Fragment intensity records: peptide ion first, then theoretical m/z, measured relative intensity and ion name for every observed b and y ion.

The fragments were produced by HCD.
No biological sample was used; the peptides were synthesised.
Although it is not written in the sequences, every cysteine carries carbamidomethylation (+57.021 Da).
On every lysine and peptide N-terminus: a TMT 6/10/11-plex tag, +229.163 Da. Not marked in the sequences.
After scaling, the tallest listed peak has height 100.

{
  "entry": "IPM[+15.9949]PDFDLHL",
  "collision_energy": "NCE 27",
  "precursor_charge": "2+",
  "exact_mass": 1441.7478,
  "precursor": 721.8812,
  "peaks": [[656.334, 100, "b_9++"], [269.161, 88, "y_2+"], [343.254, 80, "b_1+"], [1174.602, 50, "b_8+"], [382.245, 45, "y_3+"], [1061.517, 33, "b_7+"], [1100.508, 27, "y_9+"], [644.340, 17, "y_5+"], [799.422, 15, "b_5+"], [587.342, 14, "b_3+"], [856.420, 7, "y_7+"], [550.758, 5, "y_9++"], [497.272, 4, "y_4+"], [946.491, 3, "b_6+"]]
}

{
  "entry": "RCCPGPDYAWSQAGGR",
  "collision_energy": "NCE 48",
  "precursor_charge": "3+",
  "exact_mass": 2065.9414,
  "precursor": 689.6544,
  "peaks": [[536.747, 100, "b_7++"], [175.119, 38, "y_1+"], [575.290, 32, "y_6+"], [546.302, 20, "b_2+"], [430.707, 19, "b_5++"], [360.199, 18, "y_4+"], [832.406, 15, "y_8+"], [761.369, 14, "y_7+"], [273.655, 13, "b_2++"], [289.162, 13, "y_3+"], [353.670, 13, "b_3++"], [416.707, 13, "y_8++"], [618.279, 12, "b_8++"], [386.271, 11, "b_1+"], [193.639, 10, "b_1++"], [1072.487, 10, "b_7+"], [488.258, 9, "y_5+"], [995.469, 9, "y_9+"], [232.140, 6, "y_2+"], [479.233, 6, "b_6++"], [653.797, 6, "b_9++"], [402.196, 5, "b_4++"], [860.407, 5, "b_5+"], [604.278, 4, "y_11++"], [706.333, 3, "b_3+"]]
}

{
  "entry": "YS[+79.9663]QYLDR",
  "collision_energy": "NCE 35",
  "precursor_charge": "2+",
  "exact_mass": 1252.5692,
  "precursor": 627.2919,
  "peaks": [[175.119, 100, "y_1+"], [393.234, 25, "b_1+"], [694.352, 18, "y_5+"], [566.293, 11, "y_4+"], [290.146, 8, "y_2+"], [403.230, 7, "y_3+"], [851.354, 7, "b_4+"], [1079.465, 7, "b_6+"], [964.438, 5, "b_5+"], [560.232, 2, "b_2+"]]
}

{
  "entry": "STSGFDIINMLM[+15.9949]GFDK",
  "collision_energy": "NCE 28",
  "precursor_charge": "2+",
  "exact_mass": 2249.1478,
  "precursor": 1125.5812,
  "peaks": [[376.276, 100, "y_1+"], [824.399, 81, "b_6+"], [937.483, 38, "b_7+"], [1050.567, 38, "b_8+"], [695.393, 31, "y_4+"], [1164.610, 19, "b_9+"], [1200.595, 19, "y_8+"], [1295.650, 19, "b_10+"], [1426.764, 19, "y_10+"], [317.202, 12, "b_1+"], [418.250, 12, "b_2+"], [491.303, 12, "y_2+"], [505.282, 12, "b_3+"], [709.372, 12, "b_5+"], [842.428, 12, "y_5+"], [955.512, 12, "y_6+"], [1086.552, 12, "y_7+"], [1313.679, 12, "y_9+"], [1408.734, 12, "b_11+"], [1874.887, 12, "b_15+"], [562.303, 6, "b_4+"], [638.371, 6, "y_3+"]]
}

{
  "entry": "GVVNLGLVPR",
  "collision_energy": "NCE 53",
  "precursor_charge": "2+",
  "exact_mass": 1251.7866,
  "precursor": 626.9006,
  "peaks": [[599.371, 100, "b_4+"], [386.260, 86, "b_2+"], [287.192, 70, "b_1+"], [272.172, 51, "y_2+"], [175.119, 49, "y_1+"], [485.328, 48, "b_3+"], [769.477, 32, "b_6+"], [712.456, 17, "b_5+"], [371.240, 7, "y_3+"], [484.324, 5, "y_4+"], [541.346, 5, "y_5+"], [654.430, 3, "y_6+"], [768.473, 3, "y_7+"], [867.541, 2, "y_8+"], [882.561, 1, "b_7+"]]
}